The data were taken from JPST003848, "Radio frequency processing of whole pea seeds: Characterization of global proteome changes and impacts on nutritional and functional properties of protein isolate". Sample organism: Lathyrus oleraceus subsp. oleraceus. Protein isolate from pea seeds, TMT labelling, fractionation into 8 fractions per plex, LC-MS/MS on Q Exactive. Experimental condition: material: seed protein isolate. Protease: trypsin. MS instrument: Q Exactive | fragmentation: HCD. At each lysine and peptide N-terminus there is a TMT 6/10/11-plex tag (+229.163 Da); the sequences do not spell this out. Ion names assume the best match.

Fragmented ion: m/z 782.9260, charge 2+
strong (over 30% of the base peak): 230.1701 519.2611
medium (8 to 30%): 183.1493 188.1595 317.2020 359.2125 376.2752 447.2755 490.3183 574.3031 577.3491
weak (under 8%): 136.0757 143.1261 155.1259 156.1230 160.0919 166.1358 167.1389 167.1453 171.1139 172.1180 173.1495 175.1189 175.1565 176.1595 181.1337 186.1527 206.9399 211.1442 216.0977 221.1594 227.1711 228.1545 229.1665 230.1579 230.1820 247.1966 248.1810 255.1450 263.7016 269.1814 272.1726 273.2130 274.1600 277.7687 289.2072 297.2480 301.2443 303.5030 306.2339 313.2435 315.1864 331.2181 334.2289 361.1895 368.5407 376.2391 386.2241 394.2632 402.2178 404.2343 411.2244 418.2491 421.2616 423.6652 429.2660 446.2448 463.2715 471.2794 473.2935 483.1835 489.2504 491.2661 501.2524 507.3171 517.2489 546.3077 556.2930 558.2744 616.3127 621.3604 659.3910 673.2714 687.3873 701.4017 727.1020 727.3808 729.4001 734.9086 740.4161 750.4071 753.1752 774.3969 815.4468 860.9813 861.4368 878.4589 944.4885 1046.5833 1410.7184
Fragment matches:
* 376.28 = y1
* 507.32 = y2
* 621.36 = y3
* 750.41 = y4
* 878.46 = y5
* 359.21 = b1
* 446.24 = b2
* 574.30 = b3
* 687.39 = b4
* 815.45 = b5
* 944.49 = b6
* 861.44 = y5-NH3
* 556.29 = b3-H2O
* 331.22 = a1
* 418.25 = a2
* 546.31 = a3
* 659.39 = a4
* 230.17 = cleaved tag
Proposed sequence: ESQIQENMK 0.99
Calculated monoisotopic mass: 1563.8332 Da | Explained intensity: 38% | Bond coverage: 8 of 8 | Source protein: Probable voltage-gated potassium channel subunit beta (KIW84_061311, A0A9D4W4P0) | Observed mass: 1563.837 Da | Order not shown by the fragments: none